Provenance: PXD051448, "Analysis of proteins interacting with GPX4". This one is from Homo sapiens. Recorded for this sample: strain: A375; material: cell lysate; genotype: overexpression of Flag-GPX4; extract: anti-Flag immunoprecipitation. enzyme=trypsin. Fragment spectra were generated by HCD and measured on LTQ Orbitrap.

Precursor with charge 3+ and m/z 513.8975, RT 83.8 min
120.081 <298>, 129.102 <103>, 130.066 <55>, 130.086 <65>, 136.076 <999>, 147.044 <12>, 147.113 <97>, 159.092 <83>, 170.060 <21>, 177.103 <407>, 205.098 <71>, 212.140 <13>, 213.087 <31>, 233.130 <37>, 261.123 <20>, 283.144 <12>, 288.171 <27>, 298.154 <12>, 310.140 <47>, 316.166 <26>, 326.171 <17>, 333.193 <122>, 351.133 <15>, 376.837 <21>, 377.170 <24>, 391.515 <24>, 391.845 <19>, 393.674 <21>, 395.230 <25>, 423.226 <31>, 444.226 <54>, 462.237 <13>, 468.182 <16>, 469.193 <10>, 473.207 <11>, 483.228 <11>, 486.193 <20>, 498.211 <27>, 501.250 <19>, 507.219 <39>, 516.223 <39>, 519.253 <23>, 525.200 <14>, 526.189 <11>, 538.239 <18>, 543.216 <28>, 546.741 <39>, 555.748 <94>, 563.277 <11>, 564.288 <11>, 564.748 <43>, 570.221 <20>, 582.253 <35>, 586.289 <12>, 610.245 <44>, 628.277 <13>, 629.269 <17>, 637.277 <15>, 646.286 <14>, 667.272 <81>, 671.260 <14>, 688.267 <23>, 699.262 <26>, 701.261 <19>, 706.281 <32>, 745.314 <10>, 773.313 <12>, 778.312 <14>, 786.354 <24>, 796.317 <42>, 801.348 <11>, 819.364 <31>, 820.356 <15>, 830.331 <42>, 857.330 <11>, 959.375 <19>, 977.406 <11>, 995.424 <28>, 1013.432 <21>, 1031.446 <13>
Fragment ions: 147.113: y1 +K, 333.193: y2 +W, 462.237: y3 +E, 538.239: y8^2, 391.515: y9^3 +P, 205.098: b2 +GF, 977.406: b8, 129.102: y1-H2O, 130.086: y1-NH3, 316.166: y2-NH3, 444.226: y3-H2O, 177.103: a2, 233.130: internal YP-CO, 261.123: internal YP, 610.245: internal PPD[Cation:Al]IY, 120.081: immonium F, 136.076: immonium Y, 159.092: immonium W
Putative peptide: GFYPPDIYTEWK plus an aluminium ion in place of three protons (+23.958 Da), site not determined (probable, 90%)
Observed mass: 1538.671 Da